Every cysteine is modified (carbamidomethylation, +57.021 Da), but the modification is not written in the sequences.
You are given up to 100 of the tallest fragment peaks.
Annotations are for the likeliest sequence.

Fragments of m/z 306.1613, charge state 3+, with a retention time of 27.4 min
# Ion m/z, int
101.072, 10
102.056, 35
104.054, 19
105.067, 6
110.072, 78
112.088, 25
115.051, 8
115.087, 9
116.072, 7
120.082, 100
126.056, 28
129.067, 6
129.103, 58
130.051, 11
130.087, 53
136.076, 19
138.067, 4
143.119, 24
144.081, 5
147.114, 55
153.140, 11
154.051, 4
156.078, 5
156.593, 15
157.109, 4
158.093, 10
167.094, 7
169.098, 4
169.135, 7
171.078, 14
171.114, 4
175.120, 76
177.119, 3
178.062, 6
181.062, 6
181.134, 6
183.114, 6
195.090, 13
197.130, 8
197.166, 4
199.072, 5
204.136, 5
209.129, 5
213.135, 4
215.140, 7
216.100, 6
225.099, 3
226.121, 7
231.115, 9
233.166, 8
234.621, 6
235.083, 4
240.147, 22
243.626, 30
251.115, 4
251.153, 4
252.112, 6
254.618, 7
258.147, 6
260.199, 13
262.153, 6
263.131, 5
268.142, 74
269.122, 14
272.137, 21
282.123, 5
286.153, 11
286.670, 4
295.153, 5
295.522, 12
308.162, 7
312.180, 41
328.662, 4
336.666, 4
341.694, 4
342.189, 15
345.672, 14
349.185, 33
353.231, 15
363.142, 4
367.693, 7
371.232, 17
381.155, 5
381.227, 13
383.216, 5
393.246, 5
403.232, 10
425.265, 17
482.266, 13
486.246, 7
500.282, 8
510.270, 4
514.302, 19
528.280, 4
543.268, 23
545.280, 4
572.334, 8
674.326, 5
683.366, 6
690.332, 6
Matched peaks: 101.072: immonium Q, 102.056: a1, 110.072: immonium H, 112.088: immonium R-NH3, 120.082: immonium F, 156.593: y2²⁺, 157.109: y1-H2O, 158.093: y1-NH3, 175.120: y1, 199.072: b2-H2O, 213.135: y3²⁺, 286.670: y4²⁺, 295.153: y2-NH3, 312.180: y2, 342.189: y5-NH3²⁺, 425.265: y3, 572.334: y4, 683.366: y5-NH3
Leading candidate: ESQFLHR, probability 0.95
Formula: C40H61N13O12
Error: +6.3 ppm
Explained intensity: 32%
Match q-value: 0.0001
Organism: Candida albicans
Observed mass: 915.462 Da

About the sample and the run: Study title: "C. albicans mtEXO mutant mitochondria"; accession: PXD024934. The sample derives from Candida albicans. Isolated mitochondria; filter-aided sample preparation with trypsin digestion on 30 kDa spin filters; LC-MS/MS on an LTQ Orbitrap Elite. Conditions of this sample: material: isolated mitochondria; extract: FASP trypsin digest. Digest: trypsin. These are HCD spectra acquired on LTQ Orbitrap Elite.